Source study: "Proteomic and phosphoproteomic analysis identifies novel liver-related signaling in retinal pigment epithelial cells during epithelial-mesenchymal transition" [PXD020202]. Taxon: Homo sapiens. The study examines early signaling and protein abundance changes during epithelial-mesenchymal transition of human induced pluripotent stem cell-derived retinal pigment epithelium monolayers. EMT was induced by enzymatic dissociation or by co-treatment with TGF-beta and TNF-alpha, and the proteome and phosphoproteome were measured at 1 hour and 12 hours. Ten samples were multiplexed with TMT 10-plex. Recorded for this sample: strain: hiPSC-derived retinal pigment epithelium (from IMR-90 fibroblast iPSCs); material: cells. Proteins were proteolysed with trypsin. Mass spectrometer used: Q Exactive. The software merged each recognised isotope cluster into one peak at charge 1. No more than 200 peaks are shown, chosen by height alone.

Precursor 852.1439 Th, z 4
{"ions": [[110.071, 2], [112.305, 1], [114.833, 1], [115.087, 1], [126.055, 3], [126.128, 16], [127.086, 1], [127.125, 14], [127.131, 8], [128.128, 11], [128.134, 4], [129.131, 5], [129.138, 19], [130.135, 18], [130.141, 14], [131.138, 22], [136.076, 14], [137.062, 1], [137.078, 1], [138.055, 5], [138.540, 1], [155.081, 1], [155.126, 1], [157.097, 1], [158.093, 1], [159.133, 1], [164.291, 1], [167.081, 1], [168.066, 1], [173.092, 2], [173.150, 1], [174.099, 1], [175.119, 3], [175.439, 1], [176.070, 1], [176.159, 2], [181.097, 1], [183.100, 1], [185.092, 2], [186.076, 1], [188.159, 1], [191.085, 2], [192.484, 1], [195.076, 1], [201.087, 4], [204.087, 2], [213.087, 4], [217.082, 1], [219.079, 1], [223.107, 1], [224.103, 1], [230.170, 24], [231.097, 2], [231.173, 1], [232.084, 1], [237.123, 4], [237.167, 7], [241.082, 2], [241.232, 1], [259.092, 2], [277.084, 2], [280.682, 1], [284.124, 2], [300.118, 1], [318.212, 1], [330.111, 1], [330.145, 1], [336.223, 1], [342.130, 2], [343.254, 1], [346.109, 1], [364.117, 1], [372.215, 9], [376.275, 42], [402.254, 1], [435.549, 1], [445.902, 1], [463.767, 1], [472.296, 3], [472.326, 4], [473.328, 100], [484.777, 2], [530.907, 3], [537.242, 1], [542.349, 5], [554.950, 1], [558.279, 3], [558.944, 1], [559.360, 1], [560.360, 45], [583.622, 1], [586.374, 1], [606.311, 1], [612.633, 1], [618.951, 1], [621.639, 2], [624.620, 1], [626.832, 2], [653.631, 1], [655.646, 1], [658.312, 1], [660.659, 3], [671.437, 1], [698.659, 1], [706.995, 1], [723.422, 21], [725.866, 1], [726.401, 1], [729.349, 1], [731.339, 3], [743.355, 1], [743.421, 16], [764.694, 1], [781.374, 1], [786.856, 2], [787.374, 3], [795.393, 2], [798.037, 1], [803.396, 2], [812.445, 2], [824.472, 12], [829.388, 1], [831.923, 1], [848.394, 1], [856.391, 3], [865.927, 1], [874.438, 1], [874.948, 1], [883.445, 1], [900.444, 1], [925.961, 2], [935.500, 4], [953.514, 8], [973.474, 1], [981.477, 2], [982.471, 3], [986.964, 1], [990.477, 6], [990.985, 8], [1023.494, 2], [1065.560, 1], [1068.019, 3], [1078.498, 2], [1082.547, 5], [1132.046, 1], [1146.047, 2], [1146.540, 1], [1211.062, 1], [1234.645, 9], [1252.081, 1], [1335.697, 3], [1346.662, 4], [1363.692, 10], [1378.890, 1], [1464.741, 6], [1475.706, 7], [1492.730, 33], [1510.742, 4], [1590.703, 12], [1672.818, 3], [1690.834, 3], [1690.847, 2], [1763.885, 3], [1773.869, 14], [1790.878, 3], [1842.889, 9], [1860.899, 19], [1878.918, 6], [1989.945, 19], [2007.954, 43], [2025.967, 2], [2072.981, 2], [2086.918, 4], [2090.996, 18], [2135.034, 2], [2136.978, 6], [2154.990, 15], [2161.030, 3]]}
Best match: [+229.1629]-IERDS[+79.9663]REHEEPTTSEM[+15.9949]AEETYSPK[+229.1629] 0.99
Theoretical neutral mass: 3404.5485 Da; Error: -0.6 ppm; Matched intensity: 69%; Bond coverage: 12 of 23; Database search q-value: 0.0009; Taxon: Homo sapiens; Precursor neutral mass: 3404.546 Da; Order taken from the database: R3-D4, S5-E9, P11-A17
Explained peaks:
- 110.071: Imm-H
- 126.128: tag reporter
- 127.125: tag reporter
- 127.131: tag reporter
- 128.128: tag reporter
- 128.134: tag reporter
- 129.131: tag reporter
- 129.138: tag reporter
- 130.135: tag reporter
- 130.141: tag reporter
- 131.138: tag reporter
- 136.076: Imm-Y
- 137.078: Imm-Y iso1
- 157.097: internal-SP-CO
- 167.081: internal-SP-H2O
- 173.092: internal-AE-CO
- 185.092: internal-SP
- 191.085: internal-M[+15.9949]A-CO
- 201.087: internal-AE
- 213.087: internal-ET-H2O
- 217.082: internal-SE
- 219.079: internal-M[+15.9949]A
- 230.170: tag ion
- 231.097: internal-ET
- 231.173: tag ion iso1
- 237.167: y2++
- 241.082: internal-EE-H2O
- 259.092: internal-EE
- 277.084: internal-EM[+15.9949]
- 280.682: y3++
- 343.254: b1
- 346.109: internal-SEM[+15.9949]-H2O
- 364.117: internal-SEM[+15.9949]
- 372.215: b4++
- 376.275: y1
- 472.296: b2
- 473.328: y2
- 484.777: b6-H3PO4++
- 530.907: b10+++
- 542.349: y3-H2O
- 560.360: y3
- 723.422: y4
- 726.401: b4-NH3
- 731.339: b9++
- 743.421: b4
- 786.856: b10-H2O++
- 795.393: b11-H3PO4++
- 812.445: b5-H3PO4
- 824.472: y5
- 935.500: y6-H2O
- 953.514: y6
- 1082.547: y7
- 1234.645: b8-H3PO4
- 1363.692: b9-H3PO4
- 1492.730: b10-H3PO4
- 1590.703: b10
- 1690.834: b12-H3PO4
- 1878.918: b14-H3PO4
- 2007.954: b15-H3PO4
- 2154.990: b16-H3PO4